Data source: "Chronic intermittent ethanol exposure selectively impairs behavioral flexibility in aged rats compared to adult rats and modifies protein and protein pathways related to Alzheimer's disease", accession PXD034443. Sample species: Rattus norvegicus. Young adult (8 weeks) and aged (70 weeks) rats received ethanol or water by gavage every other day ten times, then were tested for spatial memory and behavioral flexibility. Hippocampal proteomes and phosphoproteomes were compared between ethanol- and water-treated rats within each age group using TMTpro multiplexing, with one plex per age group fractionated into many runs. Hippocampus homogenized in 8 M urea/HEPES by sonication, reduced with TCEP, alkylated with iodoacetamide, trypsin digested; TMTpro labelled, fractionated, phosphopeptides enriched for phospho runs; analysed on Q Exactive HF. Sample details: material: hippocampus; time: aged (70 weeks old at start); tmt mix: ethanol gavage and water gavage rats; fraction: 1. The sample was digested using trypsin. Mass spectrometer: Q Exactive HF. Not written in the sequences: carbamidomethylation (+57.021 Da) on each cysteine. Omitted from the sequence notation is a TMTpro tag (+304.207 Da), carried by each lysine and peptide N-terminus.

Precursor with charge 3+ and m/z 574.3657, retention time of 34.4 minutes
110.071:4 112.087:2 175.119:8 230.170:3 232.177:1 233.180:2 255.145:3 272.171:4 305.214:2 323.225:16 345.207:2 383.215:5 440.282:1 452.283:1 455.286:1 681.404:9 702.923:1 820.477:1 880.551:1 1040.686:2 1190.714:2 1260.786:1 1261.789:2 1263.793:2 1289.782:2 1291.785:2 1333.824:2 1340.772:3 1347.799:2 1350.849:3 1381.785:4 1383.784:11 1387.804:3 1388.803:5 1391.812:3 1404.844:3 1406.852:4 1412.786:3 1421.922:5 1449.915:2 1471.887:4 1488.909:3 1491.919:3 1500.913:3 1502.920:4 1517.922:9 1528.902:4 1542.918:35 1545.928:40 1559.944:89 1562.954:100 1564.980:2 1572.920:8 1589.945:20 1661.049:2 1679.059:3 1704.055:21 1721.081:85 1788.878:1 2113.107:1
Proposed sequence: FKRPVNVPR
Match confidence: 90%
Not ruled out: n/a
Chemical formula: C67[13C]14H135N19[15N]4O17
Calculated monoisotopic mass: 1720.0757 Da
Share of listed intensity explained: 23%
Backbone bonds with an ion: 5 of 8
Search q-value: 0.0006
Observed mass: 1720.075 Da
Peaks accounted for: y(1) +R (175.119) | y(2) +P (272.171) | y(6) (681.404) | b(1) +F (452.283) | b(3) +KR (1040.686) | b(6) +PVN (1350.849) | b(7) +V (1449.915) | y(2)-NH3 (255.145) | y(7)-NH3 (820.477) | b(6)-NH3 (1333.824) | a(7) (1421.922) | prec (1721.081) | R-NH3 immonium (112.087) | whole tag (305.214)